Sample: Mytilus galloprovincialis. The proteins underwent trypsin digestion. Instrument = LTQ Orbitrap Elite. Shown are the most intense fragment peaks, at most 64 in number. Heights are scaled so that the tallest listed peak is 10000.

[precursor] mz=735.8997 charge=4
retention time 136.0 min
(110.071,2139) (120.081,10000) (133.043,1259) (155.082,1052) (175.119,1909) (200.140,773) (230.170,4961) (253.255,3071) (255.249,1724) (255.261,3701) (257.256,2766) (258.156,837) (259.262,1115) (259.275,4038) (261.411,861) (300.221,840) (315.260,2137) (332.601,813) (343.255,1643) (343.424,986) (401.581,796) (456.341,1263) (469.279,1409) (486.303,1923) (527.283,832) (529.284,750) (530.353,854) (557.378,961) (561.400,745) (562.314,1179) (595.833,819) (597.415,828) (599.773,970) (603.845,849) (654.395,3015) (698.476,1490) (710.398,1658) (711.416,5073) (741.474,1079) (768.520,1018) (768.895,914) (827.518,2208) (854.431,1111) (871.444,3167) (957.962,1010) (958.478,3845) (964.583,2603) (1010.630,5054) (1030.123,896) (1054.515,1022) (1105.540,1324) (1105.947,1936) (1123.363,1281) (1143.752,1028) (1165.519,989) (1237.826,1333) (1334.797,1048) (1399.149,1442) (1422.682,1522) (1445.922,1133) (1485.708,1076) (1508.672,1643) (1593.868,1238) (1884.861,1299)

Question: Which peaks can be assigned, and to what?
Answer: imm(H) 110.07 | imm(F) 120.08 | imm(C(cam)) 133.04 | y1 175.12 | a2 200.14 | tag ion 230.17 | y2-H2O 258.16 | y4-NH3 469.28 | y4 486.30 | b8^2 603.85 | y6 654.40 | b4 698.48 | b10^2 710.40 | y7 711.42 | b5 827.52 | y8 871.44 | y9 958.48 | b6 964.58 | y10 1105.54

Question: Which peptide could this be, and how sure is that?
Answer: NIK[TMT6plex]LEHQNVNLFGVFSC[Carbamidomethyl]GPAPLTR [almost certain]

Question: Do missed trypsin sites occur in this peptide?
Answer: 1, namely after K3.

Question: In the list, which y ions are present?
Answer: y1, y4, y6, y7, y8, y9 and y10.